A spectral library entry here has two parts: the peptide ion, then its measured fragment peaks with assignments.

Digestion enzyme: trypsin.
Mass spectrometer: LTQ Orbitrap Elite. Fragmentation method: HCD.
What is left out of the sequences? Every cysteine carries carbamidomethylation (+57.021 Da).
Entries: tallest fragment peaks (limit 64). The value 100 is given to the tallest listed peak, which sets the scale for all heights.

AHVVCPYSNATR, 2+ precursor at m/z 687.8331
149.044   12, 167.055   14, 175.121   15 (y1), 181.109   15 (a2), 192.077   21, 209.104   100 (b2), 221.087   24, 222.086   16,
223.084   13, 225.043   16, 239.097   31, 299.064   14, 299.125   10, 301.058   14, 308.172   89 (b3), 341.019   14,
343.017   22, 355.071   32, 356.073   42, 357.071   55, 359.029   30, 360.029   42, 361.026   79, 407.242   17 (b4),
429.090   17, 430.089   50, 431.087   74, 432.086   92, 502.417   10, 574.541   13, 581.948   15, 609.563   16,
613.525   16, 617.257   12, 619.247   12, 631.990   12, 652.314   17 (y11^2), 652.956   15, 679.347   13, 808.399   52 (y7),
968.438   66 (y8), 1067.496   95 (y9), 1166.557   62 (y10), 1167.574   40
Confidence in the match: 0.99

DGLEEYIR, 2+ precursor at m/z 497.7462
120.081   36, 122.173   6, 129.103   43, 130.087   14, 136.076   28 (immonium Y), 141.055   8, 141.103   8, 143.118   11,
147.113   21, 158.092   8 (y1-NH3), 162.951   6, 166.087   16, 173.057   7 (b2), 173.081   6, 173.129   13, 175.119   38 (y1),
185.165   7, 201.124   18, 215.138   10, 240.135   15, 247.112   13, 258.147   13 (a3), 275.172   9, 286.142   8 (b3),
288.204   14 (y2), 309.907   7, 321.773   7, 357.152   7, 360.192   9, 369.175   10, 380.884   8, 403.828   12,
403.897   16, 413.136   12, 421.843   24, 433.705   7, 448.240   7, 451.267   26 (y3), 472.292   14, 580.306   55 (y4),
581.318   9, 635.347   14, 691.343   17 (y5-H2O), 709.354   100 (y5), 748.438   21, 822.441   11 (y6)
Confidence in the match: 0.99

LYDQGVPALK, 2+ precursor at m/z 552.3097
120.081   35, 126.896   6, 129.102   33 (y1-H2O), 130.087   13 (y1-NH3), 136.076   97 (immonium Y), 140.144   9, 147.113   16 (y1), 152.300   6,
175.119   8, 193.099   6, 196.439   6, 197.129   7 (int. VP), 199.181   24, 215.140   10, 221.085   18, 223.085   7,
225.127   6, 227.175   9, 233.166   24, 239.097   16, 241.093   14, 244.168   7, 245.023   7, 249.161   90 (a2),
261.161   11, 277.155   18 (b2), 279.100   8 (int. YD), 282.181   11 (int. PAL), 286.153   7, 299.063   8, 300.709   6, 371.121   8,
392.182   7 (b3), 428.288   100 (y4), 443.260   7, 452.256   7, 465.194   7, 495.201   9, 584.376   24 (y6), 617.292   12,
648.315   9, 652.309   17, 658.337   6, 662.793   15, 695.415   15 (y7-NH3), 712.434   18 (y7), 720.398   16, 731.326   11,
788.457   7, 827.463   90 (y8), 844.406   35, 861.474   12, 940.412   7, 957.494   7 (b9), 990.536   19 (y9), 1006.422   7
Confidence in the match: 0.99

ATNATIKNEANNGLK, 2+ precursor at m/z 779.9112
129.103   37 (y1-H2O), 130.087   20 (y1-NH3), 147.113   34 (y1), 173.092   15 (b2), 175.119   20, 269.125   24 (b3-H2O), 287.136   35 (b3), 317.220   28 (y3),
358.172   18 (b4), 441.209   40 (b5-H2O), 459.223   18 (b5), 554.298   34 (b6-H2O), 596.480   13, 601.334   14 (y11^2), 608.118   13, 616.345   17 (y6),
617.027   13, 633.294   13, 645.935   17, 650.325   18 (b13^2), 660.979   35, 666.264   18, 668.422   19, 671.744   15,
672.277   15, 673.583   14, 681.832   29, 682.429   17, 682.588   27, 682.841   36, 687.374   16, 691.162   24,
693.881   25 (y13^2), 697.752   37, 701.112   17, 702.229   33, 706.654   16, 710.230   19, 711.297   16, 711.676   28,
715.094   12, 715.319   53, 726.857   30, 727.352   35, 727.883   30, 729.021   13, 729.517   15, 730.565   15,
745.389   14 (y7), 755.685   21, 759.965   14, 762.372   29, 764.514   14, 770.916   52 (precursor-H2O^2), 771.407   100 (precursor-NH3^2), 772.694   13,
804.147   16, 859.426   52 (y8), 905.345   14, 987.526   77 (y9), 1100.610   44 (y10), 1101.594   19, 1201.666   41 (y11), 1272.717   13
Confidence in the match: 0.99

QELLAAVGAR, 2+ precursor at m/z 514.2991
129.102   9, 143.118   6, 158.092   5 (y1-NH3), 175.119   19 (y1), 195.076   11, 209.104   10, 212.103   11, 213.087   10,
230.115   13 (a2), 240.099   19 (b2-H2O), 241.083   9 (b2-NH3), 253.167   6, 258.110   21 (b2), 284.684   5, 292.261   4, 303.178   15 (y3),
343.199   5 (a3), 353.182   14 (b3-H2O), 354.168   17 (b3-NH3), 369.237   7, 371.193   15 (b3), 374.254   19, 383.589   4, 402.248   15 (y4),
407.055   14, 437.221   5, 442.735   5, 451.244   22, 451.739   8, 466.270   10 (b4-H2O), 467.253   11 (b4-NH3), 473.282   43 (y5),
487.333   5, 496.287   6, 505.293   86 (precursor-H2O^2), 510.284   9, 538.293   9 (b5-NH3), 544.321   100 (y6), 546.973   4, 602.365   5,
657.406   57 (y7), 770.488   63 (y8), 899.524   7 (y9), 901.463   10
Confidence in the match: 0.99